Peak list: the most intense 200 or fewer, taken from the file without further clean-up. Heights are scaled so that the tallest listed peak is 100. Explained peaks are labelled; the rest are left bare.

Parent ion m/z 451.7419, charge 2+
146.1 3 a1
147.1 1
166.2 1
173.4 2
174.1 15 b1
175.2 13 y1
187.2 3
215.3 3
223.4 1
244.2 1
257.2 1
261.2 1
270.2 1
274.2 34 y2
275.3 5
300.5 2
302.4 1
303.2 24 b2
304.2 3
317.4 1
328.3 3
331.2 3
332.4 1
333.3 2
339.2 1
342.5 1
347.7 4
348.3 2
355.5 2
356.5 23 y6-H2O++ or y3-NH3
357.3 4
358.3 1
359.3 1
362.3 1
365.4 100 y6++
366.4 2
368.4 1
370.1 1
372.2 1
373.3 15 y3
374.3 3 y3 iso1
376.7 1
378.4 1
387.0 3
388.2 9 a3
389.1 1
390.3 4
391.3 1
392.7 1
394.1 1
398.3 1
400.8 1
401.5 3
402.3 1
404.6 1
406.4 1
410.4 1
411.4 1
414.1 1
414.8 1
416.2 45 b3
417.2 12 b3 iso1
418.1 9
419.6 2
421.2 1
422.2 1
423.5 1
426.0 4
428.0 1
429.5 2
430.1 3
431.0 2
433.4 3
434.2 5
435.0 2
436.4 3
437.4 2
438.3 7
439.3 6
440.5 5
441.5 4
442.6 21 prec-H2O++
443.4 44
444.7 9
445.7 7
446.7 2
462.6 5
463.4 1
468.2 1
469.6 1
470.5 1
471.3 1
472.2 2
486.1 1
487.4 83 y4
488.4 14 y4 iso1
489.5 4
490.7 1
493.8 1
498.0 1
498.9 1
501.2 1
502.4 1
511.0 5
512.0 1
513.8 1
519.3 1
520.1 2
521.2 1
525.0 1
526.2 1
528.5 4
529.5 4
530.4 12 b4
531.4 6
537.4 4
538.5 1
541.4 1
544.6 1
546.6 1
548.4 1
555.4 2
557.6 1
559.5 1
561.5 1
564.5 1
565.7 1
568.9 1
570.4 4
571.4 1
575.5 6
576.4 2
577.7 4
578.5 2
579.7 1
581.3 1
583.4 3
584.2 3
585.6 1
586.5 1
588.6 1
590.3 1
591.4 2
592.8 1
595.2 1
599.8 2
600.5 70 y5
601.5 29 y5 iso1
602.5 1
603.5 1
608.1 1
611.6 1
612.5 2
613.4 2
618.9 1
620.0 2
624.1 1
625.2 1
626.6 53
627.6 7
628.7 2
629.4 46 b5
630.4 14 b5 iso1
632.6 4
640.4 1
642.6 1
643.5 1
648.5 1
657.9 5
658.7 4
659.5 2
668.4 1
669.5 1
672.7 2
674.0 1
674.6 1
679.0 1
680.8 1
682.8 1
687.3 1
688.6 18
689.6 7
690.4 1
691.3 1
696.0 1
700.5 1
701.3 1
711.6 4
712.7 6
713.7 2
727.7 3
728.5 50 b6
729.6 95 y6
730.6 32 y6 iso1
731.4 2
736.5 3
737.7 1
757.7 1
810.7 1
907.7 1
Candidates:
1. (+42.01)-MEINVVR: near certain, 99%
Modifications: acetylation on the N-terminus
Elemental formula: C38H67N11O12S
Calculated mass: 901.4691 Da
Cleavages seen: 6 of 6
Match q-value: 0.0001
Order taken from the database: none

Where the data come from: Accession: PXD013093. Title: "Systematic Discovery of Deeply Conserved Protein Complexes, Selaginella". The biological material was derived from Selaginella moellendorffii. Experimental condition: run type: fraction series; material: green tissue; extract: native protein extract, size exclusion chromatography; fraction: SEC fraction 26. Proteins were proteolysed with trypsin. These spectra were measured on Orbitrap Fusion Lumos. Low-resolution MS/MS; allow 0.5 m/z on fragment masses.